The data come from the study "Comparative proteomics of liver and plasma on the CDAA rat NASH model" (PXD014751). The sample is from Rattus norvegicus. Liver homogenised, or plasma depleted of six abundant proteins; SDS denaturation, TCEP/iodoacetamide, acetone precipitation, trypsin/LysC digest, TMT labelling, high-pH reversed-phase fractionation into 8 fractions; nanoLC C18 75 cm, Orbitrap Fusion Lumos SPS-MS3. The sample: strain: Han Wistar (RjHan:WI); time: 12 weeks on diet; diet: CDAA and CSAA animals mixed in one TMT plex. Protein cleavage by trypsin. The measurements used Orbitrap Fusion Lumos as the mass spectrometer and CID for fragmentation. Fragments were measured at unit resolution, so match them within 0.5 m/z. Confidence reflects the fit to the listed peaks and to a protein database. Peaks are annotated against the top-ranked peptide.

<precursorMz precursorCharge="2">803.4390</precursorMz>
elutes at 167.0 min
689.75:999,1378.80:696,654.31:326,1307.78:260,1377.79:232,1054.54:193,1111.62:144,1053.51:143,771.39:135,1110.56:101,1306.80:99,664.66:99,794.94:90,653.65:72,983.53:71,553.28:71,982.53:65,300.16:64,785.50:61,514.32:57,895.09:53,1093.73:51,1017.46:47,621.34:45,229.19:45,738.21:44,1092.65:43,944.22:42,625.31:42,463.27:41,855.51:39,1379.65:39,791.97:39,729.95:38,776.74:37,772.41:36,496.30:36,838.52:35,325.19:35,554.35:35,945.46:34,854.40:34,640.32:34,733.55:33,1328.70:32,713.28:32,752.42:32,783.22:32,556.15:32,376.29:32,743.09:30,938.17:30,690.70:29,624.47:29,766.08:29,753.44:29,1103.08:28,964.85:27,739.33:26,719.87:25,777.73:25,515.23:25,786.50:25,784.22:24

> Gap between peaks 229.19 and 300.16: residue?
The peaks are 70.97 apart, matching alanine (A) with residue mass 71.04.

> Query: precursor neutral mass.
Taking the proton mass 1.00728 off the m/z and then multiplying by 2 gives 1604.863 Da.

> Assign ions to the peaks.
mz,ion
229.19,y2 +PL
300.16,y3 +A
553.28,y6 +GPV
624.47,y7 +A
752.42,y9 +GA
514.32,b3 +[+229.1629]-VGQ
854.40,b7
982.53,b9 +GA
1053.51,b10 +A
1110.56,b11 +G
1306.80,b13 +PV
1377.79,b14 +A
640.32,a5
515.23,b3 M+1
554.35,y6 M+1

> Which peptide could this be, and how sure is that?
[+229.1629]-VGQPGDAGAAGPVAPL
How sure: secure, 99%